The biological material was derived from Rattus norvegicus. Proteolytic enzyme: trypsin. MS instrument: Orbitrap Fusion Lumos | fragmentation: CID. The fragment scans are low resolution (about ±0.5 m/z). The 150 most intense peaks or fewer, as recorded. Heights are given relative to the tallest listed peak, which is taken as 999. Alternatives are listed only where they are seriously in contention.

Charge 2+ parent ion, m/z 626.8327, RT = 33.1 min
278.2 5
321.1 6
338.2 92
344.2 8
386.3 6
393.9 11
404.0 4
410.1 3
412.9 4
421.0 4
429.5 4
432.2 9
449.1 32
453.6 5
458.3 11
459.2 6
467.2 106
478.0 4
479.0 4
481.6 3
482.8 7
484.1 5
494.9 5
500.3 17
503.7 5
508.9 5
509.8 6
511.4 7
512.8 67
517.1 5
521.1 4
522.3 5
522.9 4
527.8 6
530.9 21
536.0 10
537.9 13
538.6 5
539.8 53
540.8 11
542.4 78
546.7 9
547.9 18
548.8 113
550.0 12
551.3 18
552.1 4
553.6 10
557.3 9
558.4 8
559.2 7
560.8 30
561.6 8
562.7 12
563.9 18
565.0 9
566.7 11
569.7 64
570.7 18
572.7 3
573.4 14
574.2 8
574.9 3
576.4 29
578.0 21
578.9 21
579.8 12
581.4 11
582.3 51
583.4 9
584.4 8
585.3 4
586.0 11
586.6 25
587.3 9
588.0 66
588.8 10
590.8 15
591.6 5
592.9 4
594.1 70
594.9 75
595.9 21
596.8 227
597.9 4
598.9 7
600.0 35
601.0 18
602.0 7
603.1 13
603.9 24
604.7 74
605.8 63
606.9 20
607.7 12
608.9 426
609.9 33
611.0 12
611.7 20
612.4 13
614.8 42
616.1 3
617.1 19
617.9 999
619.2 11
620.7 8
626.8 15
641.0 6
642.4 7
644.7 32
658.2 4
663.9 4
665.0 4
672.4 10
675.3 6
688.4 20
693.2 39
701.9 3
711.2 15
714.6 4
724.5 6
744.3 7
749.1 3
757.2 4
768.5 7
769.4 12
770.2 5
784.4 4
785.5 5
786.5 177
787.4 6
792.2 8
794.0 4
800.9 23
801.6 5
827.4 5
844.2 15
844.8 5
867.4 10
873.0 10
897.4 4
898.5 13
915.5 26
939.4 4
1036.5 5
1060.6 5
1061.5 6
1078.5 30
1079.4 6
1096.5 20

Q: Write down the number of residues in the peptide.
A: Length: 7 residues.

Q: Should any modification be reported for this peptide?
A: Yes, it is modified: a TMT 6/10/11-plex tag on the N-terminus.

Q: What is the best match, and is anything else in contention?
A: (tmt)-RREDEYR
Conf.: 0.95

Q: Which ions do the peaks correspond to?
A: y2 at 338.2; y3-18 at 449.1; y3 at 467.2; b2 at 542.4; y4 at 582.3; y4 isotope at 583.4; prec-18^2+ at 617.9; y5-18 at 693.2; b4 at 786.5; b4 isotope at 787.4; b5 at 915.5; b6 at 1078.5; b6 isotope at 1079.4

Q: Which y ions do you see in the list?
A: y2, y3 and y4.

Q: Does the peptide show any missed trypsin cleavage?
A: 2, namely after R1 and R2.

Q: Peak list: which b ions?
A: b2, b4, b5 and b6.

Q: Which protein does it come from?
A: ATP-dependent clpX-like chaperone, mitochondrial (Clpx, Q5U2U0), residues 230 to 236.